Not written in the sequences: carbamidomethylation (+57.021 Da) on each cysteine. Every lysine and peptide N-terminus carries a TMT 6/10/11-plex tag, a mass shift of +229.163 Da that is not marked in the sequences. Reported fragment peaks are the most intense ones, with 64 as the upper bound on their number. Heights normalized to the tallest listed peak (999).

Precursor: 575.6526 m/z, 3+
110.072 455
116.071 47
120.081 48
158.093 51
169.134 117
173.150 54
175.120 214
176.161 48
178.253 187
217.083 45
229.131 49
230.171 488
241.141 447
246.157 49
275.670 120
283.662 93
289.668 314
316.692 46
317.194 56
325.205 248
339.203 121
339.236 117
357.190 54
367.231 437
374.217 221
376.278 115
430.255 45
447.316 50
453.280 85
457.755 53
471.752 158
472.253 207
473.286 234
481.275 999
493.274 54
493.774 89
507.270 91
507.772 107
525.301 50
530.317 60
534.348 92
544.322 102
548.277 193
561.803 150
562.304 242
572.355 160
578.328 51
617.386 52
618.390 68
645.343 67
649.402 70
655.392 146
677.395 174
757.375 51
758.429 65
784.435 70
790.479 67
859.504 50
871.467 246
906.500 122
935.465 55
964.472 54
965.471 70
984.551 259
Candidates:
- HNPVLSEM(+15.99)VVGAAR (prob. 99%)
PTMs: oxidation on M8
Elemental formula: C71[13C]4H126N21[15N]O22S
Theoretical neutral mass: 1723.9242 Da
Precursor error: +6.8 ppm
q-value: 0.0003
Protein match: Carbon monoxide dehydrogenase (Dhaf_2798, B8FXA3)
Position in protein: 282-295
Measured neutral mass: 1723.936 Da
Annotation: 110.07 imm H | 158.09 y1-NH3+ | 175.12 y1+ | 217.08 int SE | 229.13 y2-NH3+ | 230.17 whole tag | 241.14 b2++ | 246.16 y2+ | 289.67 b3++ | 317.19 y3+ | 339.20 b4++ | 339.24 a1+ | 357.19 y4-NH3+ | 367.23 b1+ | 374.22 y4+ | 430.26 b6-H2O++ | 453.28 a2+ | 473.29 y5+ | 481.28 b2+ | 572.36 y6+ | 578.33 b3+ | 649.40 a4+ | 655.39 y7-CH4SO+ | 677.40 b4+ | 784.44 y8-CH4SO+ | 790.48 b5+ | 859.50 b6-H2O+ | 871.47 y9-CH4SO+ | 935.47 y9+ | 984.55 y10-CH4SO+

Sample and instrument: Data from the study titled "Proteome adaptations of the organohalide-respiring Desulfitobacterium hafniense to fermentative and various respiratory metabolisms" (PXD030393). Source species: Desulfitobacterium hafniense DCB-2. The sample: strain: DCB-2; material: cells; extract: OFF-Gel peptide fraction; fraction: 09. The protein sample was treated with trypsin for digestion. MS/MS on Orbitrap Fusion Lumos, fragmentation by HCD.